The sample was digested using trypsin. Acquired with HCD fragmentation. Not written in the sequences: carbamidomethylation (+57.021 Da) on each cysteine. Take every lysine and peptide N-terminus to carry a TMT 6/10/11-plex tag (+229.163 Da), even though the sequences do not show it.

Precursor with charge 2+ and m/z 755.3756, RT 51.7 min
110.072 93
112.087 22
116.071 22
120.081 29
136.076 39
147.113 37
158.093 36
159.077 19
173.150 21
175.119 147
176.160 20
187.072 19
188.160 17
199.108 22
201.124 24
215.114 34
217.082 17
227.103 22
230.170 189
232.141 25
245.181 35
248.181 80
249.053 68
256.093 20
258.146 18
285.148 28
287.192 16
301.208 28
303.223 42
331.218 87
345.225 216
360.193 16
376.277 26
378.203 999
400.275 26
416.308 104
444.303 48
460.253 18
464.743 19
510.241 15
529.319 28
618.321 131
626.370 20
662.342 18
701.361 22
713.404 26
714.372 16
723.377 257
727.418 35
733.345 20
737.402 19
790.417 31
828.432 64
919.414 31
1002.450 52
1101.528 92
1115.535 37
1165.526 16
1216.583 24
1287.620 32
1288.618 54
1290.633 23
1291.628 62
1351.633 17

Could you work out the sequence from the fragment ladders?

Charge 2+ and m/z 755.3756 put the neutral mass of the precursor at 1508.737 Da.

Start at 19.018 (water plus a proton) and follow the y series from the C-terminus:
y1 175.119: +156.101 = R
y2 232.141: +57.022 = G
y3 345.225: +113.084 = L/I
y4 460.253: +115.028 = D
y6 618.321: +158.068 = possibly A + S, or G + T (order not shown)
y7 733.345: +115.024 = D
y 919.414: +186.069 = possibly W, or A + D, or E + G (order not shown)
Step from the last y ion to MH+: 590.33 = a gap, left open

b ladder (N-terminus first), start = proton (1.007):
b1 331.218: +330.211 = T with the terminal +229.16
b2 444.303: +113.085 = L/I
b 1165.526: +721.223 = a gap, left open
From the end of the b ladder to the whole peptide (MH+, less water): 326.21 = a gap, left open

Between the cleavages of b 444.303 and y 919.414, by the precursor mass: 147.03 = M(+15.99)

Partial sequence: TLM[Oxidation]{186.069}D{158.068}DLGR. Mass does not tell L from I, so L stands for either.

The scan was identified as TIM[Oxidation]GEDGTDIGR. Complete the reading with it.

186.069 = GE (calculated 186.064)
158.068 = GT (calculated 158.069)
Calculated mass 1508.734 Da; observed 1508.737 Da.

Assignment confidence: secure, 99%
Ions assigned:
m/z 112.09: immonium R-NH3
m/z 158.09: y1-NH3
m/z 175.12: y1
m/z 215.11: y2-NH3
m/z 230.17: intact tag
m/z 232.14: y2
m/z 303.22: a1
m/z 331.22: b1
m/z 345.23: y3
m/z 416.31: a2
m/z 444.30: b2
m/z 460.25: y4
m/z 618.32: y6
m/z 713.40: b5-CH4SO
m/z 723.38: precursor-CH4SO++
m/z 733.35: y7
m/z 828.43: b6-CH4SO
m/z 919.41: y9
m/z 1002.45: y10-CH4SO
m/z 1101.53: b9-CH4SO
m/z 1115.54: y11-CH4SO
m/z 1165.53: b9